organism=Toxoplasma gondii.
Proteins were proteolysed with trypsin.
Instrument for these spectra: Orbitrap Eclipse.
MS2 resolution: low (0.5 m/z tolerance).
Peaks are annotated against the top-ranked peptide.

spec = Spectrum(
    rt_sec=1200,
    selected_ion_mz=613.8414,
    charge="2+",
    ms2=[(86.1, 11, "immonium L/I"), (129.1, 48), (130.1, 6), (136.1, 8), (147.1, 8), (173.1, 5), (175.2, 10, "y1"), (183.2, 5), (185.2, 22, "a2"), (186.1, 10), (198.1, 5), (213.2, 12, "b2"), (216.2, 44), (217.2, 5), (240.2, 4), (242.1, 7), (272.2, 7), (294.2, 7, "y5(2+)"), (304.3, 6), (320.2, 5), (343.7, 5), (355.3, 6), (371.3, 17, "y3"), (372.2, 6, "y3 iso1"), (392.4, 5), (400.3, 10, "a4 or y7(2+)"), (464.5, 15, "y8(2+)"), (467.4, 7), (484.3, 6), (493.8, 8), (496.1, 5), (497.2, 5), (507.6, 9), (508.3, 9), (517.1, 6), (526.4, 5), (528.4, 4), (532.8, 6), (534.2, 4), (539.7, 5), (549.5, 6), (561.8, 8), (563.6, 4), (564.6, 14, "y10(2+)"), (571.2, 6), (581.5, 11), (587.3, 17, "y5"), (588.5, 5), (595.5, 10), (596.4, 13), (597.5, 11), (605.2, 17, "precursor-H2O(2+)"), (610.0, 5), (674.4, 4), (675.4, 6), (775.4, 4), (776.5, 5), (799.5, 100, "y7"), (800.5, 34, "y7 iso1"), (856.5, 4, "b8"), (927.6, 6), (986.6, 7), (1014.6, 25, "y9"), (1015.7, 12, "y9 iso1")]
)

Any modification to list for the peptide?
Nope.

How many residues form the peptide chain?
11 residues in total.

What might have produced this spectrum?
* VLSKPDTDVPR 0.99

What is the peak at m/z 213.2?
The ion at m/z 213.2 is b2, corresponding to the first 2 residues (VL), charge 1+.

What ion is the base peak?
Assignment for m/z 799.5: y7, i.e. the last 7 residues (PDTDVPR), charge 1+.

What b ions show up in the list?
b2 and b8.

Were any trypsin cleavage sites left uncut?
Missed cleavages: none.